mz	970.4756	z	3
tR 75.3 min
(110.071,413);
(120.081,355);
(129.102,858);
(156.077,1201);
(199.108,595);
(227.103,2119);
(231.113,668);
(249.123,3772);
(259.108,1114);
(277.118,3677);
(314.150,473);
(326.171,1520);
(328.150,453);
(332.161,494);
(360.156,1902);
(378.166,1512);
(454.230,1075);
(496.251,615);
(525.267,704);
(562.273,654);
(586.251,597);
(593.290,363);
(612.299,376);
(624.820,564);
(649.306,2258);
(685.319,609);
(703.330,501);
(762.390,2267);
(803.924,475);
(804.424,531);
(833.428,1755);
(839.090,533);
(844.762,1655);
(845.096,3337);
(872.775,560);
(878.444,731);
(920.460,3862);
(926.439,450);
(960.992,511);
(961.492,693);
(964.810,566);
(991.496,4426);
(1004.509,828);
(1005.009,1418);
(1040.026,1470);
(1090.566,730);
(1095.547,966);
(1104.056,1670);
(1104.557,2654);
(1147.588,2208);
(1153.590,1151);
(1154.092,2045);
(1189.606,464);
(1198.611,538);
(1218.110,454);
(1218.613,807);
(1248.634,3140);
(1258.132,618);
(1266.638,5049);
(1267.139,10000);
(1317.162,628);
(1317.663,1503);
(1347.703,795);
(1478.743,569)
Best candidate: EFTPEVQASWQKMVTGVASALSSRYH
Estimated probability: 0.99
Modifications: none | Theoretical neutral mass: 2908.4178 Da | Explained intensity: 94% | Source protein: Hemoglobin subunit gamma-2 (HBG2, P69892) | Position in protein: 122-147
Marked peaks:
H immonium	110.071
F immonium	120.081
y1+	156.077
TP internal	199.108
PE internal	227.103
a2+	249.123
b2-H2O+	259.108
b2+	277.118
PEV internal	326.171
TPE internal	328.150
b3-H2O+	360.156
b3+	378.166
PEVQ internal	454.230
y9++	496.251
PEVQA internal	525.267
y4+	562.273
b5-H2O+	586.251
PEVQAS internal	612.299
y12++	624.820
y5+	649.306
b6-H2O+	685.319
b6+	703.330
y6+	762.390
y15++	803.924
y15++ 13C	804.424
y7+	833.428
y23+++	844.762
y23+++ 13C	845.096
y24+++	878.444
y8+	920.460
y17++	960.992
y17++ 13C	961.492
p-NH3+++	964.810
y9+	991.496
y18++	1004.509
y18++ 13C	1005.009
y19++	1040.026
y10+	1090.566
y20-NH3++	1095.547
y20++	1104.056
y20++ 13C	1104.557
y11+	1147.588
y21++	1153.590
y21++ 13C	1154.092
b23++	1218.110
b23++ 13C	1218.613
y12+	1248.634
y23-NH3++	1258.132
y23++	1266.638
y23++ 13C	1267.139
y24++	1317.162
y24++ 13C	1317.663
y13+	1347.703
y14+	1478.743

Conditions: The sample was taken from Homo sapiens. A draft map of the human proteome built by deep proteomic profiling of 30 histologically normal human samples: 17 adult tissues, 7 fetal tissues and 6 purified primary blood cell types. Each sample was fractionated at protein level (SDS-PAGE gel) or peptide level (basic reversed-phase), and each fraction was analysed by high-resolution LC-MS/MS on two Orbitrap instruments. Sample details: clinical group: histologically normal; time: fetal; material: liver; extract: SDS-PAGE gel protein fractionation; method: gel fractionation, LTQ Orbitrap Velos; fraction: 26. The fragments were produced by HCD.